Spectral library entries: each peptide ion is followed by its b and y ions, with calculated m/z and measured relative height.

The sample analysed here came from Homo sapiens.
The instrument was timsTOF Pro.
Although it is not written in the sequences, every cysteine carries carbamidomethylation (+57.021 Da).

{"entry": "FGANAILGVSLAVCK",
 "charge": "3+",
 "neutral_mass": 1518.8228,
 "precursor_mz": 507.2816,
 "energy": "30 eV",
 "mz_array": [477.249,307.143,677.365,406.212,590.333,390.177,461.214,833.455,574.298,658.374,946.539,276.134,744.404,687.382],
 "intensity_array": [100.0,82.7,70.4,50.0,48.8,43.2,30.2,30.2,26.5,23.5,21.0,20.4,13.0,6.8],
 "assignment": ["y4","y2","y6","y3","y5","b4","b5","y8","b6","y13++","y9","b3","b8","b7"]}

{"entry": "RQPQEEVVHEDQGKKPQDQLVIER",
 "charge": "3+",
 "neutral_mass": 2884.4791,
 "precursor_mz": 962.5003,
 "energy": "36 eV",
 "mz_array": [629.398,943.479,960.500,1225.690,769.936,1097.595,757.457],
 "intensity_array": [100.0,82.4,60.8,54.1,43.2,28.4,14.9],
 "assignment": ["y5","b16++","y16++","y10","y13++","y9","y6"]}

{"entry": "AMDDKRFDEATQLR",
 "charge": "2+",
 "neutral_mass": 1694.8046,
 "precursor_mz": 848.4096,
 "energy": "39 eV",
 "mz_array": [717.389,979.484,433.139,416.262,561.234,588.346,1135.585,1108.473,979.430,288.203],
 "intensity_array": [100.0,73.0,58.4,51.7,51.7,42.7,38.2,23.6,14.6,12.4],
 "assignment": ["y6","y8","b4","y3","b5","y5","y9","b9","b8","y2"]}

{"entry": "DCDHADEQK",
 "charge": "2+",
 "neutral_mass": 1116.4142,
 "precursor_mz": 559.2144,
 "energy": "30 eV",
 "mz_array": [714.215,276.065,519.241,528.151,404.214,843.257,599.188,842.364,727.337,590.278,391.092,275.171,971.316],
 "intensity_array": [100.0,72.2,72.2,69.1,64.9,56.7,51.6,48.5,39.2,32.0,28.9,27.8,27.8],
 "assignment": ["b6","b2","y4","b4","y3","b7","b5","y7","y6","y5","b3","y2","b8"]}

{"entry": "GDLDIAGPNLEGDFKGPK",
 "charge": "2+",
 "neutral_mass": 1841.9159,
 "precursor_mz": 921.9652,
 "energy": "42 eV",
 "mz_array": [585.288,401.167,642.309,748.399,853.405,576.350,691.377,1442.764,1201.621,1258.643,429.282,990.525,1267.580,301.187,1329.680,514.251,1095.532,286.140,877.441],
 "intensity_array": [100.0,69.6,50.7,43.9,43.9,39.9,37.2,33.1,30.4,27.0,26.3,23.6,23.6,21.6,18.9,17.6,14.9,8.8,7.4],
 "assignment": ["b6","b4","b7","y7","b9","y5","y6","y14","y11","y12","y4","y9","b13","y3","y13","b5","b11","b3","y8"]}

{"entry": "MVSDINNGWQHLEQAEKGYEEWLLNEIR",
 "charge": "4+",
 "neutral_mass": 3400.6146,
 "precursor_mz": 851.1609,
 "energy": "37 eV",
 "mz_array": [757.457,775.404,644.373,531.289,433.175,536.793,698.327,231.116,875.444,1060.537,1286.135,711.357,943.536,546.259,1314.646,682.846,1201.621,831.367,1003.995,1193.095,1072.579,417.246,839.925,774.345,1165.529,939.473,1421.706,660.302,472.272,288.203,1129.066,1101.008,318.148,1428.689,1371.667,862.396,1323.090,1230.050],
 "intensity_array": [100.0,65.5,56.5,54.0,52.5,44.0,41.5,39.5,38.0,35.5,32.0,29.5,29.0,28.5,28.5,27.5,26.5,26.0,26.0,25.5,24.0,23.5,23.5,22.0,22.0,21.5,20.5,20.0,16.0,14.5,13.5,12.5,12.0,11.0,6.5,6.0,6.0,5.0],
 "assignment": ["y6","y12++","y5","y4","b4","y8++","b12++","b2","y14++","y17++","y20++","y11++","y7","b5","y21++","y10++","y9","b8","y16++","y19++","y8","y3","y13++","b7","b20++","y15++","y11","b6","y7++","y2","y18++","b19++","b3","y23++","y22++","b15++","b22++","b21++"]}

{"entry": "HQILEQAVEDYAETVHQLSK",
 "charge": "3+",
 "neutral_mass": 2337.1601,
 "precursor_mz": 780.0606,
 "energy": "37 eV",
 "mz_array": [749.394,820.431,475.287,612.346,621.336,410.719,812.462,941.505,711.415,588.306,645.820,375.201,379.209,266.125,356.211,506.775,492.293,919.500,582.288,1012.542,1096.535,460.253,1037.029,311.171,996.477,932.447,234.145,1101.058,699.338,814.384,663.820,795.394,524.775,710.341,1290.632,347.229,1326.632,763.860,759.875,923.945,471.256,859.423,1163.569,1048.542,980.487,863.918,1419.675,1175.605,306.677,1053.019,406.735],
 "intensity_array": [100.0,96.9,90.4,81.4,72.5,71.8,68.8,60.5,57.7,53.6,52.6,49.8,48.5,47.8,46.0,41.9,41.2,34.0,33.0,33.0,28.9,26.1,25.8,24.7,24.7,24.1,23.0,22.7,22.0,21.0,20.3,19.9,19.2,18.9,18.6,17.9,17.2,16.8,16.1,16.1,15.1,14.8,14.4,13.7,13.4,12.7,11.7,10.3,10.0,8.9,3.8],
 "assignment": ["b6","b7","y4","y5","b5","b7++","y7","y8","y6","y10++","y11++","b6++","b3","b2","y6++","y9++","b4","b8","b10++","y9","b19++","b8++","y18++","b5++","b17++","b16++","y2","y19++","b12++","b14++","b11++","y14++","b9++","y12++","y11","y3","b11","b13++","y13++","y16++","y8++","y15++","b10","b9","y17++","b15++","y12","y10","y5++","b18++","y7++"]}

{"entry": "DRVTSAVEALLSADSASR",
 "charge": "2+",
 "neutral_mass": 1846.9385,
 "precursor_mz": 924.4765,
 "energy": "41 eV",
 "mz_array": [729.389,420.220,693.316,990.521,1042.553],
 "intensity_array": [100.0,91.2,49.1,45.6,36.8],
 "assignment": ["b7","y4","y7","y10","b10"]}

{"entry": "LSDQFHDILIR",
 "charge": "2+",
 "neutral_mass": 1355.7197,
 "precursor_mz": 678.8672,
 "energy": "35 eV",
 "mz_array": [766.457,514.371,629.398,401.287,591.277,316.150,728.336,1041.584,843.363,913.525,201.123,1069.531,444.209,1243.643,288.203,956.447,1156.611],
 "intensity_array": [100.0,78.9,71.6,50.5,45.2,37.0,30.8,28.9,26.0,25.0,23.6,23.1,17.8,16.8,10.1,10.1,4.8],
 "assignment": ["y6","y4","y5","y3","b5","b3","b6","y8","b7","y7","b2","b9","b4","y10","y2","b8","y9"]}

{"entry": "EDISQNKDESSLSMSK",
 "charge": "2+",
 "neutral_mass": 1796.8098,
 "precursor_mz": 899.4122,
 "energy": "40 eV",
 "mz_array": [358.161,452.217,930.416,739.365,983.435,365.185,565.301],
 "intensity_array": [100.0,84.2,75.4,70.2,68.4,50.9,22.8],
 "assignment": ["b3","y4","b8","y7","y9","y3","y5"]}

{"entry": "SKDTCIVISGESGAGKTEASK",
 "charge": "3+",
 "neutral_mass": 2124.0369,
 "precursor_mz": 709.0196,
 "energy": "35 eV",
 "mz_array": [561.275,1208.575,532.765,353.165,897.949,592.240,604.791,468.243,535.272,639.306,804.392,331.161,661.333,705.324,847.425,268.140,848.447,1190.572,424.727,360.698,710.868,1004.508,935.479,791.426,846.417,595.790,989.973,1321.659,955.462,663.367,917.476,216.134,1064.522,1061.530,1121.543,720.389],
 "intensity_array": [100.0,92.2,88.3,87.4,79.6,62.2,61.2,60.2,60.2,54.3,52.4,50.5,50.5,49.5,46.6,43.7,43.7,39.8,38.8,37.9,36.9,36.9,35.9,27.2,27.2,25.2,25.2,25.2,24.3,23.3,23.3,22.3,22.3,21.4,11.7,9.7],
 "assignment": ["y12++","y13","y11++","b6++","y18++","b5","y13++","y10++","y5","b12++","b7","b3","y14++","b6","y17++","y5++","y9","b11","y9++","y7++","y15++","b9","y10","y8","b17++","b11++","b20++","y14","y19++","y6","b8","b2","y11","b10","y12","y7"]}

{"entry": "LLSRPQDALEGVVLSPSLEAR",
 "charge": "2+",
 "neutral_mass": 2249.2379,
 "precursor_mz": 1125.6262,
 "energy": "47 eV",
 "mz_array": [1127.642,1123.611,1256.684,246.156,971.552,881.484,470.309,810.447,1180.632],
 "intensity_array": [100.0,88.0,85.4,78.7,57.3,45.3,33.3,33.3,13.3],
 "assignment": ["y11","b10","y12","y2","y9","b8","b4","b7","b11"]}